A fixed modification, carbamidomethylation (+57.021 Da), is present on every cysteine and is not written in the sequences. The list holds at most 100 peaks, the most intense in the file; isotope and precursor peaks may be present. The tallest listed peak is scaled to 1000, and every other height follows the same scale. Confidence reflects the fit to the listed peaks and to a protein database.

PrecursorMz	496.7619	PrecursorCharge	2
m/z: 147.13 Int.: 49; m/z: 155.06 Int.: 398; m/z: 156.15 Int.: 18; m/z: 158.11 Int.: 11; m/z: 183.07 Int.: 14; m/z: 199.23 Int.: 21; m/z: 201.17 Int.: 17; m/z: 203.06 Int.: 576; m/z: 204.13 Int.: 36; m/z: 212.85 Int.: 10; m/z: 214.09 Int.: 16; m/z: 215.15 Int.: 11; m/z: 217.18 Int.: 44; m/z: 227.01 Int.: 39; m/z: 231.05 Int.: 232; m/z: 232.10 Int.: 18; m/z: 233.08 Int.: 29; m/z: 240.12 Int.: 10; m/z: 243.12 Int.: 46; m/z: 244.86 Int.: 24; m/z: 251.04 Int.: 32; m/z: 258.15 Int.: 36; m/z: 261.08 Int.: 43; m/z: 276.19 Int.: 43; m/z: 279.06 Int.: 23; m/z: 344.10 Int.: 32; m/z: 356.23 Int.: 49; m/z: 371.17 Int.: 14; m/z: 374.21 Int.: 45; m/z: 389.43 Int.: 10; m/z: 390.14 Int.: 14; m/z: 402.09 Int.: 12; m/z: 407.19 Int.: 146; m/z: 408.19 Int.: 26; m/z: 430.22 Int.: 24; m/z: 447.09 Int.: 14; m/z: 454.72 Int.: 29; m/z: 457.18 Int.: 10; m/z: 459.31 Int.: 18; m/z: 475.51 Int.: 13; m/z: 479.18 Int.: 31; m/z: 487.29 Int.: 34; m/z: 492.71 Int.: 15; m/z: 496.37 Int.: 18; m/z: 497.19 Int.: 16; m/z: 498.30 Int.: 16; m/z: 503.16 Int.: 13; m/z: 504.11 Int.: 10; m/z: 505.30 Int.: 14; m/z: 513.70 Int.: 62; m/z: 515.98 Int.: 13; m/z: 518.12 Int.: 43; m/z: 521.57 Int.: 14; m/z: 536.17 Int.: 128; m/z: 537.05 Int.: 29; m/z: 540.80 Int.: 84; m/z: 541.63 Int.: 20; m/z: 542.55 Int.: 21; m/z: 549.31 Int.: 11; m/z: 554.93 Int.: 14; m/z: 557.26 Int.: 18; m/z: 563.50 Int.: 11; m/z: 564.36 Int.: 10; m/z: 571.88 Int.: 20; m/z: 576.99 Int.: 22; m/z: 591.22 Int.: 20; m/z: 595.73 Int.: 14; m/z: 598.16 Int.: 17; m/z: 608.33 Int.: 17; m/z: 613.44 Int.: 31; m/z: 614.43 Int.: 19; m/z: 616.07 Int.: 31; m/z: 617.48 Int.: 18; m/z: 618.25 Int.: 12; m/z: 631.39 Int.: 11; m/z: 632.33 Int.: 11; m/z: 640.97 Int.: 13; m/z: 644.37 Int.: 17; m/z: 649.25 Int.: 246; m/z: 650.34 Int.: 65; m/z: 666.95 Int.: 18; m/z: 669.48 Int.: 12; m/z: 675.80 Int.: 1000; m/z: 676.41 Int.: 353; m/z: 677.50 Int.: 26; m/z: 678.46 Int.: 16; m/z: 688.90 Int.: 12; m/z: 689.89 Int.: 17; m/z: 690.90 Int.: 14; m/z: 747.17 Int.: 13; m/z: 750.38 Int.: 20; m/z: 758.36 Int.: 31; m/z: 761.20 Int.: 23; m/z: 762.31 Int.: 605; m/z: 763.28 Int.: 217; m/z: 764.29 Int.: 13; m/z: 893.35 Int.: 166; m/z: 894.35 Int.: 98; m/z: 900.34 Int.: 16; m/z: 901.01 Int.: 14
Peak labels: 762.31 y6, 203.06 a2, 649.25 y5, 231.05 b2, 763.28 y6 isotope, 893.35 y7, 407.19 y3, 536.17 y4, 894.35 y7 isotope, 650.34 y5 isotope, 147.13 y1, 276.19 y2, 518.12 y4-18, 258.15 y2-18, 344.10 b3, 537.05 y4 isotope, 408.19 y3 isotope
Potential peptides:
#1 VMLLEMEK | 99%
Elemental formula: C43H77N9O13S2
Intensity explained: 44%
Taxon: Filifactor alocis
Order not shown by the fragments: none

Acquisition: Biological source: Filifactor alocis. The study compares the whole proteomes of a Filifactor alocis reference strain and nine clinical oral isolates by label-free quantification, in triplicate cultures per strain. Strains carrying the RTX toxin gene ftxA are compared with strains lacking it. Recorded for this sample: material: cells; medium: fastidious anaerobe agar; time: 3 days; extract: tryptic digest (PreOmics iST). The peptides result from digestion with trypsin. The instrument in this experiment was Orbitrap Fusion; ions were fragmented by HCD. Fragment m/z values are accurate only to about 0.5.